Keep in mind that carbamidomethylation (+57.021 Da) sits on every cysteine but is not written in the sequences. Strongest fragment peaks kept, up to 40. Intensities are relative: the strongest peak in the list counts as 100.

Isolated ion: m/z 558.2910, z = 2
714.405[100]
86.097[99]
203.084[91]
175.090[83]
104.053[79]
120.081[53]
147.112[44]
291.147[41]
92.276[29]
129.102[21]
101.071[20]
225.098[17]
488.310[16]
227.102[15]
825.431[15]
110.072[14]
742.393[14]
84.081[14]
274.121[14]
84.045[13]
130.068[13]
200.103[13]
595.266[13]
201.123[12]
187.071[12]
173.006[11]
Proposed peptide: MAAQPEIVEK, 0.99
Modifications: none
Elemental formula: C48H82N12O16S
Monoisotopic mass: 1114.5692 Da
Mass error: -1.6 ppm
Intensity explained: 73%
Backbone bonds with an ion: 5 of 9
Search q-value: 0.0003
Fragment assignments: 84.045 is imm E-H2O, 84.081 is imm K-NH3, 86.097 is imm L/I, 101.071 is imm Q, 104.053 is imm M, 129.102 is y1-H2O, 147.112 is y1, 175.090 is a2, 200.103 is internal-AQ, 203.084 is b2, 227.102 is internal-PE, 274.121 is b3, 488.310 is y4, 714.405 is y6, 825.431 is y7-NH3

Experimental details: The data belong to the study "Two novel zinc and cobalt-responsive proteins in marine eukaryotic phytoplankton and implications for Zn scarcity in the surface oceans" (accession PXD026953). Recorded for this sample: organism: Thalassiosira pseudonana; strain: CCMP1335; material: whole cells; treatment: zinc added (no cobalt); time: log phase; medium: EDTA-buffered trace metal seawater medium. Proteins were subjected to digestion with trypsin. Acquisition was done on Q Exactive.